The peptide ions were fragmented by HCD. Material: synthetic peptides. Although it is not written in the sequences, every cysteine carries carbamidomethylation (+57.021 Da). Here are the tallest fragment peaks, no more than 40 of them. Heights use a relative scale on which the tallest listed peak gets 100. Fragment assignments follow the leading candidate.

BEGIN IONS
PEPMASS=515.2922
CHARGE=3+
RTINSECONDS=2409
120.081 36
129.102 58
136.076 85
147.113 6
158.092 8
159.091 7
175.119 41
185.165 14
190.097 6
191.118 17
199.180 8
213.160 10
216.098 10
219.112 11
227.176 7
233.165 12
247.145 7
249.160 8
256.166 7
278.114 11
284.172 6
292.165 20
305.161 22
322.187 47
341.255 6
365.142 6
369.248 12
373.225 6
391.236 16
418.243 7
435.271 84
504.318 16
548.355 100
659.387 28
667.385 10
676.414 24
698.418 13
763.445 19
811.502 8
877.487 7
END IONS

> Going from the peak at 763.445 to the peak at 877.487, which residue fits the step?
They sit 114.042 apart, and that matches asparagine (N) (residue mass 114.043).

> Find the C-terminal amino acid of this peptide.
R, arginine.

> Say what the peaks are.
| m/z | ion |
|---|---|
| 175.119 | y1 |
| 322.187 | y2 |
| 435.271 | y3 |
| 548.355 | y4 |
| 676.414 | y5 |
| 763.445 | y6 |
| 877.487 | y7 |
| 292.165 | b2 |
| 391.236 | b3 |
| 504.318 | b4 |
| 667.385 | b5 |
| 158.092 | y1-NH3 |
| 305.161 | y2-NH3 |
| 418.243 | y3-NH3 |
| 659.387 | y5-NH3 |
| 373.225 | b3-H2O |
| 185.165 | int(VL-CO) |
| 199.180 | int(LL-CO) |
| 213.160 | int(VL) |
| 216.098 | int(SQ) |
| 227.176 | int(LL) |
| 278.114 | int(YN) |
| 341.255 | int(KVL) |
| 365.142 | int(YNS) |
| 120.081 | imm(F) |
| 136.076 | imm(Y) |

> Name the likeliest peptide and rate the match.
{"YKVLYNSQLLFR": 0.98}

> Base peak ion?
The peak at m/z 548.355 is assigned to y4, which represents the last 4 residues (LLFR), charge 1+.